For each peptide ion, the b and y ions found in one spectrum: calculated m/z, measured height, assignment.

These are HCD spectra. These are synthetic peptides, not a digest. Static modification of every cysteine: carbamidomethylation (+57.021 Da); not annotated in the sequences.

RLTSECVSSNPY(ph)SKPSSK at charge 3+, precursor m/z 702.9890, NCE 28
147.113 20 y_1
234.145 30 y_2
294.161 20 b_5^2
371.240 20 b_3
374.176 80 b_6^2
418.230 190 y_4
423.711 100 b_7^2
467.227 160 b_8^2
487.223 999 y_8^2
544.245 170 y_9^2
546.325 20 y_5
567.764 10 b_10^2
587.315 140 b_5
587.761 70 y_10^2
631.277 80 y_11^2
633.357 70 y_6
747.345 300 b_6
846.414 320 b_7
876.386 60 y_7
933.446 190 b_8
973.439 579 y_8
1020.478 190 b_9
1087.482 80 y_9
1134.521 440 b_10
1174.514 70 y_10
1261.546 100 y_11

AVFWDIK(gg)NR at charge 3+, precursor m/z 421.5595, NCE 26
171.113 240 b_2
175.119 50 y_1
266.154 20 y_3^2
289.162 160 y_2
318.181 30 b_3
322.696 50 y_4^2
380.209 20 y_5^2
473.249 200 y_6^2
531.300 330 y_3
546.783 160 y_7^2
619.287 10 b_5
644.384 240 y_4
759.411 999 y_5
945.490 160 y_6

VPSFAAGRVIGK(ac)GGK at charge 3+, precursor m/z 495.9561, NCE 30
147.113 20 y_1
197.128 60 b_2
204.134 20 y_2
261.156 40 y_3
284.160 10 b_3
457.283 40 y_9^2
488.283 50 y_5
492.801 110 y_10^2
528.320 250 y_11^2
601.367 20 y_6
601.854 430 y_12^2
645.370 999 y_13^2
693.896 509 y_14^2
913.558 20 y_9
984.595 20 y_10
1055.632 20 y_11

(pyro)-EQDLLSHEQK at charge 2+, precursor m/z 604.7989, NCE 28
147.113 280 y_1
240.098 210 b_2
275.171 120 y_2
355.125 749 b_3
371.198 20 y_6^2
404.214 140 y_3
427.740 210 y_7^2
468.209 569 b_4
485.254 190 y_8^2
541.273 240 y_4
549.283 20 y_9^2
581.293 130 b_5
628.305 999 y_5
668.325 50 b_6
741.389 629 y_6
805.384 70 b_7
854.473 90 y_7
934.427 180 b_8
969.500 110 y_8
1062.485 200 b_9

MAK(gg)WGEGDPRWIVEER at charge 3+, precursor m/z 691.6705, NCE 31
175.119 30 y_1
304.162 60 y_2
445.223 130 b_3
542.799 999 y_8^2
628.823 20 y_10^2
631.302 40 b_4
693.344 10 y_11^2
721.855 140 y_12^2
814.894 230 y_13^2
831.436 20 y_6
935.963 50 y_14^2
971.482 40 y_15^2
989.415 40 b_8
1084.590 20 y_8

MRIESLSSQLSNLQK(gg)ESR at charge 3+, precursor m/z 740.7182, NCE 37
175.119 500 y_1
201.120 310 b_3^2
262.151 370 y_2
309.157 90 b_5^2
391.194 280 y_3
409.215 100 b_7^2
437.741 110 y_6^2
530.276 200 b_4
617.308 430 b_5
633.331 480 y_4
730.392 500 b_6
761.390 689 y_5
817.424 390 b_7
874.474 699 y_6
904.456 310 b_8
988.517 440 y_7
1032.514 629 b_9
1075.549 999 y_8
1188.633 220 y_9

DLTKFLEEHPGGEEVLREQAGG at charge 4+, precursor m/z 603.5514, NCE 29
133.061 444 y_2
204.098 89 y_3
229.118 111 b_2
330.166 44 b_3
557.282 89 b_9^2
605.329 22 b_5
617.300 89 y_6
651.002 89 b_17^3
694.016 111 b_18^3
694.680 44 y_19^3
727.352 244 b_13^2
728.362 67 y_20^3
730.384 155 y_7
736.703 999 b_19^3
760.382 644 b_20^3
779.389 289 b_21^3
791.873 400 b_14^2
841.407 67 b_15^2
847.456 67 b_7
976.499 44 b_8
1113.557 67 b_9

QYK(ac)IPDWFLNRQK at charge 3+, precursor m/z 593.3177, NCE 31
147.113 20 y_1
292.129 50 b_2
329.703 40 y_5^2
403.238 60 y_6^2
431.272 30 y_3
462.235 50 b_3
496.277 280 y_7^2
545.315 150 y_4
553.791 60 y_8^2
575.319 30 b_4
602.317 999 y_9^2
658.399 300 y_5
658.859 250 y_10^2
743.912 80 y_11^2
805.468 220 y_6
816.420 20 b_12^2
825.444 20 y_12^2
973.478 20 b_7
991.547 110 y_7
1106.574 60 y_8
1203.627 120 y_9

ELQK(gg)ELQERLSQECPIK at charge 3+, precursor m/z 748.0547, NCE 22
243.134 10 b_2
371.193 10 b_3
517.280 10 y_4
565.803 10 y_9^2
630.324 30 y_10^2
694.354 40 y_11^2
742.373 999 b_5
750.896 60 y_12^2
815.417 80 y_13^2
861.413 10 y_7
936.486 80 y_14^2
991.984 10 b_15^2
1000.515 40 y_15^2

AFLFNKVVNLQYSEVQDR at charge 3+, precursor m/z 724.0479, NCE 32
175.119 190 y_1
219.113 579 b_2
290.146 50 y_2
332.197 230 b_3
418.204 160 y_3
479.265 30 b_4
517.273 250 y_4
646.315 200 y_5
721.403 50 b_6
733.348 749 y_6
820.472 90 b_7
846.439 70 y_14^2
896.411 999 y_7
919.540 90 b_8
919.973 50 y_15^2
976.515 30 y_16^2
1024.469 400 y_8
1033.583 70 b_9
1137.553 160 y_9
1251.596 200 y_10
1350.665 210 y_11
1449.733 110 y_12

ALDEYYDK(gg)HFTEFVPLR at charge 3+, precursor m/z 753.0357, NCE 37
175.119 450 y_1
185.128 430 b_2
193.132 10 y_3^2
288.203 50 y_2
300.155 360 b_3
385.256 999 y_3
429.198 60 b_4
484.324 220 y_4
573.309 170 y_9^2
592.261 20 b_5
625.278 30 b_9^2
631.393 440 y_5
694.378 170 y_10^2
751.891 110 y_11^2
760.435 310 y_6
833.423 110 y_12^2
861.483 829 y_7
914.954 80 y_13^2
1008.551 939 y_8
1036.989 50 y_15^2
1145.610 609 y_9
1387.748 70 y_10
1502.775 100 y_11
1665.838 20 y_12

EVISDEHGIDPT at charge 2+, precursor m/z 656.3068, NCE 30
120.066 80 y_1
217.118 999 y_2
229.118 470 b_2
332.145 160 y_3
342.202 40 b_3
429.234 10 b_4
434.196 30 b_8^2
542.251 30 y_10^2
768.352 50 y_7
810.363 30 b_7
867.384 390 b_8
883.379 80 y_8
970.411 350 y_9
980.468 70 b_9
1083.495 290 y_10
1095.495 240 b_10

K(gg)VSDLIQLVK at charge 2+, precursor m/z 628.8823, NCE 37
147.113 410 y_1
246.181 310 y_2
342.214 210 b_2
359.265 300 y_3
385.724 20 b_6^2
449.753 10 b_7^2
487.324 350 y_4
544.273 50 b_4
600.408 140 y_5
657.357 320 b_5
713.492 140 y_6
770.441 250 b_6
828.519 110 y_7
898.499 180 b_7
915.551 999 y_8
1011.583 40 b_8
1014.619 220 y_9